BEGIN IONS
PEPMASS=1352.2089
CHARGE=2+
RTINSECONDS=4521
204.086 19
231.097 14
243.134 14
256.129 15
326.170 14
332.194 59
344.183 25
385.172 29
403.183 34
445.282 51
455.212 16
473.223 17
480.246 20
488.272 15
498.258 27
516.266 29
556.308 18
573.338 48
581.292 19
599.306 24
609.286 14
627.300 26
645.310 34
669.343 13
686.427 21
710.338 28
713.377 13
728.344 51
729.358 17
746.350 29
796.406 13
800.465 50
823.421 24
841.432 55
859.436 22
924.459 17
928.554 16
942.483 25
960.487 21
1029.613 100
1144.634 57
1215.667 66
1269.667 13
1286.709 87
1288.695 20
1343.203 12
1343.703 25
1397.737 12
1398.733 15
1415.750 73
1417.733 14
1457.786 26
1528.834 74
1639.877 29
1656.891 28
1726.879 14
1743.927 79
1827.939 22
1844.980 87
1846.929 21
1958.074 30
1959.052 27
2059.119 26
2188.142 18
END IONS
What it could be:
1. ATTELETLTSQLEAADTKNIQLGQK [99%]
PTMs: none
Precursor error: +2.2 ppm
Bonds covered: 19 of 24
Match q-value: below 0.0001
Neutral mass: 2702.403 Da
Order not shown by the fragments: A1-E4, G23-K25
Matched peaks: y9 = 1029.613 | y17 = 1844.980 | y12 = 1286.709 | y16 = 1743.927 | y14 = 1528.834 | y13 = 1415.750 | y11 = 1215.667 | y3 = 332.194 | y10 = 1144.634 | b8-18 = 841.432 | y4 = 445.282 | b7-18 = 728.344 | y7 = 800.465 | y5 = 573.338 | b4 = 403.183 | b6 = 645.310 | y18 = 1958.074 | b7 = 746.350 | b5 = 516.266 | b4-18 = 385.172 | y15-17 = 1639.877 | y15 = 1656.891 | b5-18 = 498.258 | y19 = 2059.119 | b6-18 = 627.300 | int(TEL) = 344.183 | prec-17^2+ = 1343.703 | b9-18 = 942.483 | b8 = 859.436 | y17-17 = 1827.939 | b9 = 960.487 | y6 = 686.427 | y5-17 = 556.308 | y20 = 2188.142 | int(TELE) = 473.223 | y8 = 928.554 | y13-17 = 1398.733 | b3-18 = 256.129 | a5 = 488.272 | int(TE) = 231.097 | b13 = 1417.733 | int(TEL-18) = 326.170 | y16-17 = 1726.879 | int(EL) = 243.134 | y12-17 = 1269.667 | prec-18^2+ = 1343.203 | y13-18 = 1397.737

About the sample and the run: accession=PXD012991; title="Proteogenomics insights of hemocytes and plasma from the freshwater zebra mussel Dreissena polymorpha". The sample derives from Dreissena polymorpha. The proteins were cleaved with trypsin. The mass spectrometer was Q Exactive.